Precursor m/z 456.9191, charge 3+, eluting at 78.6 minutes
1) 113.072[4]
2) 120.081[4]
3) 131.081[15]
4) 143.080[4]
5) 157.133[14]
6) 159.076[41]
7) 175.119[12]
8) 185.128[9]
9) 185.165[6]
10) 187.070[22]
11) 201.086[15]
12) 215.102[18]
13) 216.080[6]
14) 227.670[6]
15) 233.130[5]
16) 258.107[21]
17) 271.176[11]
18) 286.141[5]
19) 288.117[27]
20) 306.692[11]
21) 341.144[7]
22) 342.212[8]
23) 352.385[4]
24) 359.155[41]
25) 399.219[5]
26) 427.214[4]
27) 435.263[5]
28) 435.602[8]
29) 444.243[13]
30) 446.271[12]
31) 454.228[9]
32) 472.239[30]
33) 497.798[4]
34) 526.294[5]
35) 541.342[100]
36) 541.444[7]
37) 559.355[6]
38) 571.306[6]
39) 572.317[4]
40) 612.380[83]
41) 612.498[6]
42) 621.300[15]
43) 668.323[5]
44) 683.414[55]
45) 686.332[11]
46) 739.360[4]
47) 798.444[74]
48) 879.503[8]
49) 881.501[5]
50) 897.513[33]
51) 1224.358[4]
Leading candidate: not identified
Measured neutral mass: 1367.735 Da

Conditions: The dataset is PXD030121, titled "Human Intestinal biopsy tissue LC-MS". The analysed material came from Homo sapiens. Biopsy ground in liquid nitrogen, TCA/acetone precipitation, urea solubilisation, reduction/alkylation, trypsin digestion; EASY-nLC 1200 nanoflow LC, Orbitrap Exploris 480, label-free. The sample: material: colon biopsy tissue; clinical group: severe ulcerative colitis; treatment: none (no infliximab history). Proteolytic enzyme: trypsin. Fragmentation was carried out by HCD, with Orbitrap Exploris 480 as the instrument.